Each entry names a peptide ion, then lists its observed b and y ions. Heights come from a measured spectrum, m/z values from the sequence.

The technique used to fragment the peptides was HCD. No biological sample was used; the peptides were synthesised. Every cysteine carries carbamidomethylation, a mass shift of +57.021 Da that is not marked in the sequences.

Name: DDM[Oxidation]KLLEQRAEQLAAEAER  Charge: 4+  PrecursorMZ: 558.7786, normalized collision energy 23
[
175.12 : 6 = y1+
252.62 : 2 = y4++
288.14 : 17 = y5++
304.16 : 4 = y2+
323.66 : 10 = y6++
375.20 : 24 = y3+
380.20 : 2 = y7++
491.90 : 29 = b12+++
504.24 : 37 = y4+
529.60 : 17 = b13+++
553.28 : 32 = b14+++
575.28 : 94 = y5+
576.96 : 3 = b15+++
646.32 : 28 = y6+
668.02 : 4 = y17+++
673.32 : 7 = b11++
737.35 : 100 = b12++
750.87 : 3 = y13++
759.40 : 4 = y7+
793.90 : 74 = b13++
829.41 : 31 = b14++
864.93 : 8 = b15++
]

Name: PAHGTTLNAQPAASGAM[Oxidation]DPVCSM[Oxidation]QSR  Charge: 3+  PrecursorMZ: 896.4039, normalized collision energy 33
[
169.10 : 39 = b2+
175.12 : 15 = y1+
262.15 : 14 = y2+
269.13 : 3 = y4++
306.16 : 11 = b3+
363.18 : 4 = b4+
390.21 : 14 = y3+
392.66 : 3 = y6++
396.70 : 30 = b8++
432.22 : 26 = b9++
464.23 : 12 = b5+
490.72 : 25 = y8++
496.25 : 31 = b10++
537.24 : 9 = y4+
544.78 : 11 = b11++
565.27 : 19 = b6+
580.30 : 10 = b12++
624.28 : 27 = y5+
659.33 : 3 = b14++
678.36 : 28 = b7+
784.31 : 44 = y6+
792.40 : 32 = b8+
848.86 : 16 = y16++
863.44 : 45 = b9+
883.38 : 12 = y7+
980.43 : 98 = y8+
991.50 : 100 = b10+
1032.47 : 9 = b21++
1095.46 : 30 = y9+
1159.59 : 7 = b12+
1213.53 : 3 = b24++
1230.62 : 14 = b13+
1313.53 : 4 = y11+
1370.55 : 7 = y12+
1445.71 : 6 = b16+
1457.58 : 8 = y13+
1528.62 : 5 = y14+
]

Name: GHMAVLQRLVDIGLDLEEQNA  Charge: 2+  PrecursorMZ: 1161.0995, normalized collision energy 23
[
326.13 : 15 = b3+
496.23 : 14 = b5+
609.32 : 20 = b6+
703.33 : 14 = y6+
737.38 : 13 = b7+
809.94 : 20 = b15++
818.35 : 12 = y7+
893.48 : 17 = b8+
988.46 : 55 = y9+
995.52 : 18 = b18++
1006.56 : 27 = b9+
1059.55 : 51 = b19++
1105.63 : 69 = b10+
1116.58 : 41 = b20++
1216.57 : 19 = y11+
1220.66 : 40 = b11+
1333.74 : 100 = b12+
1503.85 : 18 = b14+
1618.87 : 19 = b15+
1731.96 : 11 = b16+
1825.97 : 11 = y16+
1861.00 : 13 = b17+
]

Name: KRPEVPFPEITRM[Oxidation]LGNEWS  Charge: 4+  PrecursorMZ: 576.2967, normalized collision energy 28
[
106.05 : 43 = y1+
292.13 : 15 = y2+
305.69 : 8 = b5++
354.21 : 24 = b6++
427.75 : 100 = b7++
476.27 : 7 = b8++
533.29 : 6 = b13+++
540.80 : 16 = b9++
570.98 : 14 = b14+++
589.99 : 6 = b15+++
597.34 : 15 = b10++
610.37 : 18 = b5+
628.00 : 23 = b16+++
647.86 : 2 = b11++
671.02 : 70 = b17+++
724.85 : 3 = y12++
725.91 : 4 = b12++
733.05 : 4 = b18+++
799.43 : 7 = b13++
854.49 : 94 = b7+
855.97 : 9 = b14++
884.48 : 7 = b15++
941.50 : 19 = b16++
1006.03 : 34 = b17++
]

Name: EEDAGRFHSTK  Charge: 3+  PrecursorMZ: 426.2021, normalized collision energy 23
[
147.11 : 4 = y1+
236.63 : 1 = y4++
248.16 : 1 = y2+
259.09 : 5 = b2+
335.19 : 4 = y3+
388.21 : 1 = y6++
416.72 : 30 = y7++
452.24 : 36 = y8++
472.25 : 1 = y4+
509.76 : 100 = y9++
565.75 : 6 = b10++
574.28 : 7 = y10++
]

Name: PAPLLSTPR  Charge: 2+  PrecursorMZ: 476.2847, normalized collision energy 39
[
169.10 : 42 = b2+
175.12 : 45 = y1+
266.15 : 6 = b3+
272.17 : 18 = y2+
373.22 : 4 = y3+
392.24 : 18 = y7++
460.25 : 48 = y4+
573.34 : 100 = y5+
686.42 : 49 = y6+
783.47 : 66 = y7+
854.51 : 13 = y8+
]

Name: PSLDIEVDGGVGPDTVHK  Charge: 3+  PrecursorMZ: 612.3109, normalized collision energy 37
[
147.11 : 36 = y1+
185.09 : 25 = b2+
284.17 : 81 = y2+
298.18 : 11 = b3+
300.16 : 5 = y5++
348.69 : 28 = y6++
377.20 : 38 = y7++
383.24 : 14 = y3+
413.20 : 100 = b4+
484.29 : 22 = y4+
526.29 : 40 = b5+
599.31 : 28 = y5+
655.32 : 61 = y13++
655.33 : 61 = b6+
696.37 : 38 = y6+
753.39 : 97 = y7+
754.40 : 44 = b7+
852.46 : 10 = y8+
869.43 : 4 = b8+
869.44 : 4 = y17++
909.48 : 11 = y9+
966.50 : 17 = y10+
983.47 : 7 = b10+
1081.53 : 20 = y11+
1082.54 : 12 = b11+
1180.60 : 4 = y12+
]

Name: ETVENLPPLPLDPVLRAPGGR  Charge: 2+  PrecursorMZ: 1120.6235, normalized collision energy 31
[
175.12 : 3 = y1+
330.17 : 1 = b3+
386.21 : 6 = y4+
457.25 : 3 = y5+
459.21 : 1 = b4+
573.25 : 3 = b5+
624.36 : 1 = y12++
686.34 : 6 = b6+
777.96 : 22 = y15++
783.39 : 1 = b7+
834.50 : 4 = y16++
891.52 : 11 = y17++
922.56 : 100 = y9+
993.53 : 4 = b9+
1056.10 : 6 = y20++
1247.72 : 1 = y12+
1318.69 : 8 = b12+
1554.91 : 3 = y15+
]

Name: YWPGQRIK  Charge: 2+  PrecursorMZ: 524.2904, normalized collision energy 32
[
147.11 : 9 = y1+
349.72 : 40 = y6++
350.15 : 15 = b2+
442.76 : 6 = y7++
601.38 : 6 = y5+
698.43 : 100 = y6+
]

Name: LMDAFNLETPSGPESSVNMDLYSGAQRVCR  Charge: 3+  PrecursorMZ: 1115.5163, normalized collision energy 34
[
175.12 : 18 = y1+
245.13 : 12 = b2+
335.15 : 6 = y2+
359.69 : 1 = y5++
360.16 : 39 = b3+
423.72 : 1 = y7++
431.20 : 13 = b4+
434.22 : 5 = y3+
467.24 : 4 = y8++
548.77 : 3 = y9++
578.26 : 4 = b5+
590.32 : 1 = y4+
605.31 : 16 = y10++
662.82 : 2 = y11++
692.31 : 6 = b6+
718.38 : 1 = y5+
728.35 : 2 = y12++
785.37 : 6 = y13++
805.39 : 5 = b7+
834.90 : 2 = y14++
846.44 : 2 = y7+
878.42 : 3 = y15++
921.93 : 14 = y16++
933.47 : 1 = y8+
934.43 : 1 = b8+
1034.98 : 10 = y18++
1035.48 : 10 = b9+
1063.49 : 12 = y19++
1096.53 : 1 = y9+
1107.01 : 10 = y20++
1155.53 : 100 = y21++
1206.06 : 38 = y22++
1209.62 : 23 = y10+
1270.58 : 35 = y23++
1276.59 : 2 = b12+
1324.64 : 1 = y11+
1327.12 : 17 = y24++
1384.14 : 17 = y25++
1457.68 : 7 = y26++
1493.20 : 2 = y27++
1550.71 : 3 = y28++
]